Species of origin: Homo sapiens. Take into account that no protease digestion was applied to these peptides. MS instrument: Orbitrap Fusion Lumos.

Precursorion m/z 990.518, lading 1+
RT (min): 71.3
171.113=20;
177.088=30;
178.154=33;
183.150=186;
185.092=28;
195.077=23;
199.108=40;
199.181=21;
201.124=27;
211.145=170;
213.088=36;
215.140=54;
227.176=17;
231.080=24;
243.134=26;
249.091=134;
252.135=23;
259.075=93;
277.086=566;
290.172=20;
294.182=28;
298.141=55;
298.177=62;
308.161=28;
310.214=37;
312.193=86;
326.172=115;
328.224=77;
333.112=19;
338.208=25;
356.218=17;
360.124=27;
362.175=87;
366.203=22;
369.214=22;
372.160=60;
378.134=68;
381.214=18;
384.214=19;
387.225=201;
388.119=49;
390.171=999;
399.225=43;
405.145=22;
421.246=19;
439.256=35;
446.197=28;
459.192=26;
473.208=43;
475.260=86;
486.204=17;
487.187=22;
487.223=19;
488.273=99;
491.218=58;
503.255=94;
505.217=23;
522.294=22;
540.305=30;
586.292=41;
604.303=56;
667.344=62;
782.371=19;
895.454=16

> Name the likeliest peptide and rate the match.
M[Oxidation]ELITPISA [0.99]

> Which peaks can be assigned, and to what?
y_2 +SA: 177.09
y_3 +I: 290.17
y_4 +P: 387.23
y_5 +T: 488.27
b_2 +M[Oxidation]E: 277.09
b_3 +L: 390.17
b_4 +I: 503.26
b_5 +T: 604.30
y_4-H2O: 369.21
b_2-CH4SO: 213.09
b_3-CH4SO: 326.17
b_4-CH4SO: 439.26
b_5-CH4SO: 540.31
b_5-H2O: 586.29
a_2: 249.09
a_3: 362.18
a_4: 475.26
TP-CO internal: 171.11
PI-CO internal: 183.15
TP internal: 199.11
LI-CO internal: 199.18
IS internal: 201.12
PI internal: 211.15
IT internal: 215.14
LI internal: 227.18
EL internal: 243.13
ITP-H2O internal: 294.18
PIS internal: 298.18
LIT-H2O internal: 310.21
ITP internal: 312.19
LIT internal: 328.22
ELI-H2O internal: 338.21
ELI internal: 356.22
TPIS internal: 399.23

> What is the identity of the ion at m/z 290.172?
The peak at m/z 290.172 comes from y_3, that is, the last 3 residues (ISA), charge 1+.

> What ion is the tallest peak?
At m/z 390.171: b_3, corresponding to the first 3 residues (MEL), charge 1+.

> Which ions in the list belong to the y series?
y2, y3, y4 and y5.